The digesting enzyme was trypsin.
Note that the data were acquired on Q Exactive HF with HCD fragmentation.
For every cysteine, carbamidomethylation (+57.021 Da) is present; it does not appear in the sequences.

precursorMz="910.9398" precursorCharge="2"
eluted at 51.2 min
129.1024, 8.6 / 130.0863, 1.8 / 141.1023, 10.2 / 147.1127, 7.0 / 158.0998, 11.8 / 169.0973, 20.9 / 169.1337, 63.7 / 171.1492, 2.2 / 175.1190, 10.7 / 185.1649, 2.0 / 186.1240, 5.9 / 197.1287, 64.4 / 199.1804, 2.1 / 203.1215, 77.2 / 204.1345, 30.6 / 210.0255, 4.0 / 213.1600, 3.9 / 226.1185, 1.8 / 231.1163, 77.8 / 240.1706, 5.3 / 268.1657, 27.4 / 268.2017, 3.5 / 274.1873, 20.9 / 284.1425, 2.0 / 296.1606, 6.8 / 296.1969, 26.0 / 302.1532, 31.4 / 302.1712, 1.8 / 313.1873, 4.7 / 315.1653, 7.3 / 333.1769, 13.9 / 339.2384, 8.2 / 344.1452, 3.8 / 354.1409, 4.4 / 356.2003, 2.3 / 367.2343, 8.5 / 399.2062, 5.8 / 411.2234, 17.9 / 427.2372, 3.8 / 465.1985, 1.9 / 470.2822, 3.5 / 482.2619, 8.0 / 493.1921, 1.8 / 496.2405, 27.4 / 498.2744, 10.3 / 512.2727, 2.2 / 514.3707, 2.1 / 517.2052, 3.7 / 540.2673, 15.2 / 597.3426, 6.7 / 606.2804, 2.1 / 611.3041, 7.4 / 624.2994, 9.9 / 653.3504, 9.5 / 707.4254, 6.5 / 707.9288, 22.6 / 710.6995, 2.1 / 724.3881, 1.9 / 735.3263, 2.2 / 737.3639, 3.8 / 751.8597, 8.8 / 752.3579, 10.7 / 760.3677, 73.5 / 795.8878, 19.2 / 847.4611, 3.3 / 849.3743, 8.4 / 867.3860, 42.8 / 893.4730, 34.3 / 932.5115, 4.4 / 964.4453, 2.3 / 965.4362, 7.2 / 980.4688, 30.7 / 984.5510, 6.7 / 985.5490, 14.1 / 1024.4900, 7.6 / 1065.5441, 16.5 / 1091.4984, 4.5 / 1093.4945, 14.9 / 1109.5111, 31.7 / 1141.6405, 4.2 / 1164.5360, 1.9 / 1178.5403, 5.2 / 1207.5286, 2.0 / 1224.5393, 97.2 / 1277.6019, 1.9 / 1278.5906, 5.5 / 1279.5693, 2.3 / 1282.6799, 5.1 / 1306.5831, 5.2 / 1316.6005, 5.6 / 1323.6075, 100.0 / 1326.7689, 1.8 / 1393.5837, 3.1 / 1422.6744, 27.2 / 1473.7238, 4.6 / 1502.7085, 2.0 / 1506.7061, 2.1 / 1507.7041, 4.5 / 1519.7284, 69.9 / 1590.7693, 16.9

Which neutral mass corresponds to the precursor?
1819.865 Da, from (m/z − 1.00728) × 2.

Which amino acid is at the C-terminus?
Lysine (K)

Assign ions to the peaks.
y11 = 1323.6075 | y10 = 1224.5393 | b2 = 231.1163 | a2 = 203.1215 | y13(2+) = 760.3677 | y13 = 1519.7284 | internal PV = 197.1287 | internal PV-CO = 169.1337 | y7 = 867.3860 | y9 = 1109.5111 | b3 = 302.1532 | y8 = 980.4688 | y2 = 204.1345 | internal VAP = 268.1657 | y4 = 496.2405 | y12 = 1422.6744 | internal PVV = 296.1969 | internal AP = 169.0973 | y14(2+) = 795.8878 | internal PVVD = 411.2234 | y14 = 1590.7693 | internal PVVDE = 540.2673 | y3 = 333.1769 | y6 = 752.3579 | b5 = 498.2744 | internal AP-CO = 141.1023 | y5 = 624.2994 | internal PVVDEI = 653.3504 | y13-NH3(2+) = 751.8597 | y1-H2O = 129.1024 | internal VAPV = 367.2343 | y7-H2O = 849.3743 | y3-H2O = 315.1653 | y1 = 147.1127 | b6 = 597.3426 | y2-H2O = 186.1240 | b4 = 399.2062 | y11-NH3 = 1306.5831 | y9-H2O = 1091.4984 | internal VDE = 344.1452 | a5 = 470.2822 | y6-NH3 = 735.3263 | y13-NH3 = 1502.7085 | b3-H2O = 284.1425 | y1-NH3 = 130.0863

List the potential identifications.
MVAPVVDEIS[+27.9949]QQYEGK, probability 90%

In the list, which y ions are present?
y1, y2, y3, y4, y5, y6, y7, y8, y9, y10, y11, y12, y13 and y14.

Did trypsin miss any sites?
It has none.

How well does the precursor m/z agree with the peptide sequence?
From the calculated m/z, 910.9404, an error of -0.6 ppm follows.